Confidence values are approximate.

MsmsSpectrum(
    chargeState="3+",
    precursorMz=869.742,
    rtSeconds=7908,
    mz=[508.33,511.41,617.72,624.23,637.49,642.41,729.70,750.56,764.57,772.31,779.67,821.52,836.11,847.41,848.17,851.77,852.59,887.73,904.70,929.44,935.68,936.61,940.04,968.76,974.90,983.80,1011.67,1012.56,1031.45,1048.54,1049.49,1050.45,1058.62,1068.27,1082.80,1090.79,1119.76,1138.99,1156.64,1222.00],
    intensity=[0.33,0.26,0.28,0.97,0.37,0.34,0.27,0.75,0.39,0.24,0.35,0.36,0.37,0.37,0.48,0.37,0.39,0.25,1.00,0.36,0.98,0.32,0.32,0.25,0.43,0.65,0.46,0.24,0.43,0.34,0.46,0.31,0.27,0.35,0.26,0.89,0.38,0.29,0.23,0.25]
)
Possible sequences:
* [Carbamidomethyl]-GAEITISASGADENDALNALEETMK	0.65
Measured neutral mass: 2606.204 Da
Peak annotations:
- y17^2+, 904.70
- y8, 935.68
- y21^2+, 1090.79
- y6, 750.56
- y19^2+, 983.80
- y10, 1119.76
- y5, 637.49
- y7, 821.52
- b19^2+, 929.44
- y9, 1048.54
- b6, 642.41
- y4, 508.33
- y8 isotope, 936.61
- y18^2+, 940.04
- b7, 729.70
- b5-H2O, 511.41
- b9, 887.73
- b23-H2O^2+, 1156.64

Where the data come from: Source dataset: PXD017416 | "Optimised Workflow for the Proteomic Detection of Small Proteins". The sample under study is from Bacillus subtilis subsp. subtilis str. 168. Sample details: strain: 168 trp+; material: cells; extract: trypsin digest; method: LTQ Orbitrap Elite, CID. Proteolysis was carried out with trypsin. Precursor fragmentation: CID. Fragment tolerance: 0.5 m/z.